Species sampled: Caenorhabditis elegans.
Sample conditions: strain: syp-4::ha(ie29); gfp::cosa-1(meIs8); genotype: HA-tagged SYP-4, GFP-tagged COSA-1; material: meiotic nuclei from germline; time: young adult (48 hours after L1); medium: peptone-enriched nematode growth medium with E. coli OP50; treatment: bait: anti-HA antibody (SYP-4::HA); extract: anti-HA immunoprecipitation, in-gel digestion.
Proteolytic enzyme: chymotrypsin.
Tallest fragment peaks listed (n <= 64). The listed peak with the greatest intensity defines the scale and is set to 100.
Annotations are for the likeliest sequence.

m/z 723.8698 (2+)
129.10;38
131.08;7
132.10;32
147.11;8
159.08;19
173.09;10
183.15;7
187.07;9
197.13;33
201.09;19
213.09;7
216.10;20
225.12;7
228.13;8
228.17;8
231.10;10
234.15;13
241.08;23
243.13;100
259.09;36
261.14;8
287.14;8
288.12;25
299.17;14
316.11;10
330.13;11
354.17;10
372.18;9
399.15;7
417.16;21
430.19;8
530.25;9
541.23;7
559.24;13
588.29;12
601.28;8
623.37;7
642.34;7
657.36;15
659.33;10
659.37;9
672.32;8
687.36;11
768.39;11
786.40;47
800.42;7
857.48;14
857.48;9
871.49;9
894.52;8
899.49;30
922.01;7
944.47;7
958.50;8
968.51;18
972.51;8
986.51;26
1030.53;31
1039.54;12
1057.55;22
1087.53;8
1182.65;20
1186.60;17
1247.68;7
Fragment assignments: y1 at 132.10, y2 at 261.14, b2 at 228.17, b7 at 657.36, b8 at 786.40, b9 at 899.49, b10 at 986.51, b11 at 1057.55, b12 at 1186.60, y2-H2O at 243.13, y3-H2O at 372.18, y5-H2O at 530.25, b8-H2O at 768.39, b10-H2O at 968.51, b11-H2O at 1039.54, a9 at 871.49, TGE internal at 288.12, GEE internal at 316.11, AEE internal at 330.13, TGEE internal at 417.16
Top hit: VKAATGEEISAEEL, probability 99%
Mods: none | Molecular formula: C61H103N15O25 | Theoretical neutral mass: 1445.7250 Da | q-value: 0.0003 | Protein: Probable methylcrotonoyl-CoA carboxylase beta chain, mitochondrial (mccc-2, P34385) | Taxon: Caenorhabditis elegans | Precursor neutral mass: 1445.725 Da